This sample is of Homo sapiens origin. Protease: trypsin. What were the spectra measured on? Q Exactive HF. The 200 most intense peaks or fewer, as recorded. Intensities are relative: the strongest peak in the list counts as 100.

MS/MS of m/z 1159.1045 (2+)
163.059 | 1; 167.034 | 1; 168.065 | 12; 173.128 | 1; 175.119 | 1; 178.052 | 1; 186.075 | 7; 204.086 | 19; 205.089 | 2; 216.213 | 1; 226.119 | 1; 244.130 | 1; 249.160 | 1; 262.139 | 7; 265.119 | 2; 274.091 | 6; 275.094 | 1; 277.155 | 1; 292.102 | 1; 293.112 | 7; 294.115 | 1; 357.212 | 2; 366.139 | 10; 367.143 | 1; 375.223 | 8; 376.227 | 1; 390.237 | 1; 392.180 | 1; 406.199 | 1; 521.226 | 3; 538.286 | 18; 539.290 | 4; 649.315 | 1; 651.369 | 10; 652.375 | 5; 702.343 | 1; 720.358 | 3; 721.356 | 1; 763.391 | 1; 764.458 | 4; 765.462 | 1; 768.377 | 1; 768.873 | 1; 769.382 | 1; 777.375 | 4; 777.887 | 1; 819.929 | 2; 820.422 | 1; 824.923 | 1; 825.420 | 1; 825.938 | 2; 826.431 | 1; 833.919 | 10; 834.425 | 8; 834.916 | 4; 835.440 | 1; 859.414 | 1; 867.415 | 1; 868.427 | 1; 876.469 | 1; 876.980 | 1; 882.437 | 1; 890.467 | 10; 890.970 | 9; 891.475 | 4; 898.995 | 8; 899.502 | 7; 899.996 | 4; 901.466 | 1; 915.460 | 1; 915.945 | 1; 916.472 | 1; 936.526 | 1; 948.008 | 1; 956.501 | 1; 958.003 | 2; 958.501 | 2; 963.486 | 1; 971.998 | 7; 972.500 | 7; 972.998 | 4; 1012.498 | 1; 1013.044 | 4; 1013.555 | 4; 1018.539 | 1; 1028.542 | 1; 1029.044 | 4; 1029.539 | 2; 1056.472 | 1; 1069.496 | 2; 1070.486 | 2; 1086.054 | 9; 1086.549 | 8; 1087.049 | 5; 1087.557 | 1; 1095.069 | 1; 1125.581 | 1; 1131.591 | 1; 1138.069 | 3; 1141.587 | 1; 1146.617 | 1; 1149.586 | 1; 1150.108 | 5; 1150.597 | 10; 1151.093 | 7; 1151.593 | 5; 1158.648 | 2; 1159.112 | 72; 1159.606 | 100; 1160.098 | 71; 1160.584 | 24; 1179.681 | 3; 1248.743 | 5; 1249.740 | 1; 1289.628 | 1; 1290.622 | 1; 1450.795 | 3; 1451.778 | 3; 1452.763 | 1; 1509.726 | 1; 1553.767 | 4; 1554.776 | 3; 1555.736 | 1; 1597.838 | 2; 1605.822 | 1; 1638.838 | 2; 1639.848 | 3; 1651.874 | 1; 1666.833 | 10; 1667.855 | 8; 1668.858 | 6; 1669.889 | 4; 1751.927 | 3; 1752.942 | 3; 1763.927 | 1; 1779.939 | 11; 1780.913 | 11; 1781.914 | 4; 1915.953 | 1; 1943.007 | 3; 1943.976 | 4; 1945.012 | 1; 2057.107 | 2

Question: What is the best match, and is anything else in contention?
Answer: YELDKAFSDRNTLIIYLDK - very strong

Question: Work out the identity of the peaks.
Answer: 244.130 y2-H2O, 249.160 internal IY-CO, 262.139 y2, 265.119 a2, 277.155 internal IY, 293.112 b2, 294.115 b2 isotope, 357.212 y3-H2O, 375.223 y3, 376.227 y3 isotope, 390.237 internal IIY, 392.180 internal YLD, 406.199 b3, 521.226 b4, 538.286 y4, 539.290 y4 isotope, 649.315 b5, 651.369 y5, 652.375 y5 isotope, 702.343 b6-H2O, 720.358 b6, 721.356 b6 isotope, 764.458 y6, 765.462 y6 isotope, 768.377 b13-H2O^2+, 768.873 b13-H2O^2+ isotope, 777.375 b13^2+, 824.923 b14-H2O^2+, 825.420 b14-NH3^2+, 825.938 y14-H2O^2+, 833.919 b14^2+, 834.425 b14^2+ isotope, 867.415 b7, 890.467 b15^2+, 890.970 b15^2+ isotope, 891.475 b15^2+ 2nd isotope, 898.995 y15^2+, 899.502 y15^2+ isotope, 899.996 y15^2+ 2nd isotope, 948.008 y16-NH3^2+, 956.501 y16^2+, 963.486 b16-NH3^2+, 971.998 b16^2+, 972.500 b16^2+ isotope, 972.998 b16^2+ 2nd isotope, 1013.044 y17^2+, 1013.555 y17^2+ isotope, 1028.542 b17^2+, 1069.496 b9, 1086.054 b18^2+, 1086.549 b18^2+ isotope, 1087.049 b18^2+ 2nd isotope, 1087.557 b18^2+ 3rd isotope, 1150.108 precursor-H2O^2+, 1150.597 precursor-NH3^2+, 1151.093 precursor-NH3^2+ isotope, 1151.593 precursor-NH3^2+ 2nd isotope, 1159.112 precursor^2+, 1159.606 precursor^2+ isotope, 1160.098 precursor^2+ 2nd isotope, 1248.743 y10, 1249.740 y10 isotope, 1450.795 y12, 1553.767 b13, 1554.776 b13 isotope, 1597.838 y13, 1638.838 a14, 1639.848 a14 isotope, 1651.874 y14-NH3, 1666.833 b14, 1751.927 a15, 1752.942 a15 isotope, 1779.939 b15, 1943.007 b16

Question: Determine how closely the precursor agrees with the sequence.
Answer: Using the theoretical m/z of 1159.1074, one obtains an error of -2.5 ppm.